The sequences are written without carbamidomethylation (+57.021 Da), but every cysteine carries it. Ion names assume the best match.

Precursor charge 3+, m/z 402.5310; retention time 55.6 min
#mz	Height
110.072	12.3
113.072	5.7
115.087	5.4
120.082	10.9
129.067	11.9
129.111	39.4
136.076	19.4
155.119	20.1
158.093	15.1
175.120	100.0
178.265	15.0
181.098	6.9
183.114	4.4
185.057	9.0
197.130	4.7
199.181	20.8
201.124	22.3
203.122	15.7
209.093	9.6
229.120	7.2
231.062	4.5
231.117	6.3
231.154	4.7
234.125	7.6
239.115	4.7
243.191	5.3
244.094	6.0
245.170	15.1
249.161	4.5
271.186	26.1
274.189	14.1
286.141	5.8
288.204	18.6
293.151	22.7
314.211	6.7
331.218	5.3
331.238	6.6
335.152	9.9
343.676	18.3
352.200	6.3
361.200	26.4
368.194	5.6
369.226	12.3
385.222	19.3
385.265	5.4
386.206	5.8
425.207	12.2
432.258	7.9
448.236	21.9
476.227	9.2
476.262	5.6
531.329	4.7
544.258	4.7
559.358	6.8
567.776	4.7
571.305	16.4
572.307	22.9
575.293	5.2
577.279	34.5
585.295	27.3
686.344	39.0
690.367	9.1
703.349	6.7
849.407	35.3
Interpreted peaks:
175.120 y(1)+
335.152 y(2)+
448.236 y(3)+
585.295 y(4)+
293.151 y(4)++
686.344 y(5)+
343.676 y(5)++
849.407 y(6)+
425.207 y(6)++
567.776 y(9)++
129.067 b(2)+
244.094 b(3)+
158.093 y(1)-NH3+
286.141 internal GDI
352.200 internal THL
110.072 immonium H
136.076 immonium Y
Suggested sequence: AGDIYTHLCR - near certain
Mods: only the fixed ones | Calculated monoisotopic mass: 1204.5659 Da | Precursor mass error: +4.4 ppm | Backbone bonds with an ion: 9 of 9 | From protein: threonine-phosphate decarboxylase (cobC, Q2K7C7) | Taxon: Rhizobium etli | Measured neutral mass: 1204.571 Da | Order taken from the database: none

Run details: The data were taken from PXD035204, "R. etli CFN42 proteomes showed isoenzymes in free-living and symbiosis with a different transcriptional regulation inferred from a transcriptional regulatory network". The analysed material came from Rhizobium etli CFN 42. The sample: strain: CFN42; material: bacteroids from root nodules; setting: symbiosis with Phaseolus vulgaris; time: 18 days post-inoculation. Cleaved with trypsin. Fragmentation by HCD; spectra measured on LTQ.